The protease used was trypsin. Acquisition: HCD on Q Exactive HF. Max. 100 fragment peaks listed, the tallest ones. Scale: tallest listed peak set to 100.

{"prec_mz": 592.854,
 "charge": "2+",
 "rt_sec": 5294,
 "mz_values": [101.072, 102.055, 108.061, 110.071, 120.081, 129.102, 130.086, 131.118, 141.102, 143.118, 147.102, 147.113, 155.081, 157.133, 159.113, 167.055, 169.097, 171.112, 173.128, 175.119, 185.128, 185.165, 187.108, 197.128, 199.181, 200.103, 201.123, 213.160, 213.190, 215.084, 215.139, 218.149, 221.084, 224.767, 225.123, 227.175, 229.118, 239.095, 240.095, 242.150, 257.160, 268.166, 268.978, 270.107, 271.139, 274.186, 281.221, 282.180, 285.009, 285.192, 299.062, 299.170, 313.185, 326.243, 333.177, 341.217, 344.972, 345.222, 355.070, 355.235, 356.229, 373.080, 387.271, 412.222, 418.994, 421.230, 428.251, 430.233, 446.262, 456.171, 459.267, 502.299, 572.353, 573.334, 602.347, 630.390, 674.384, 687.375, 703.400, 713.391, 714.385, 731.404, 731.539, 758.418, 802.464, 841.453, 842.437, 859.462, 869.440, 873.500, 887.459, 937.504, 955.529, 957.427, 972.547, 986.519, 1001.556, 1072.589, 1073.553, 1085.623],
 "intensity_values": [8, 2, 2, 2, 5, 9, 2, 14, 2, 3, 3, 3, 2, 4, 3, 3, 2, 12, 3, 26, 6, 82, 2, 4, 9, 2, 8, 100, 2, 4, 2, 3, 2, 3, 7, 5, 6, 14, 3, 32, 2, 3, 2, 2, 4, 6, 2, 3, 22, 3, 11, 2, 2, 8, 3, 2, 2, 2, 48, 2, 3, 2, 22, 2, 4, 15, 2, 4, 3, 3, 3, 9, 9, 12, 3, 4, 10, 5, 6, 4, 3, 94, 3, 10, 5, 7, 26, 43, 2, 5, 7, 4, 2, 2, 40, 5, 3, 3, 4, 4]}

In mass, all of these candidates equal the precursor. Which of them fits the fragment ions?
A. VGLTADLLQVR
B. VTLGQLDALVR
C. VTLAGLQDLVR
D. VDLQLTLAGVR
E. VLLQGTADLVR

E, i.e. VLLQGTADLVR.

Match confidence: 0.99
What each peak is:
mz,ion
101.072,imm(Q)
175.119,y1
185.165,a2
199.181,internal LL-CO
213.160,b2
227.175,internal LL
229.118,internal DL
242.150,internal LQ
257.160,y2-NH3
274.186,y2
299.170,internal LQG
326.243,b3
355.235,internal LLQ
387.271,y3
421.230,y8-H2O^2+
430.233,y8^2+
502.299,y4
573.334,y5
674.384,y6
713.391,y7-H2O
731.404,y7
841.453,y8-H2O
842.437,y8-NH3
859.462,y8
972.547,y9
1085.623,y10
Likely also present: LSVEADINGLR (2+), giving b2 201.123, y3 345.222, y4 459.267, y5 572.353, y6 687.375, y7 758.418, y8 887.459, y9 986.519, y10 1073.553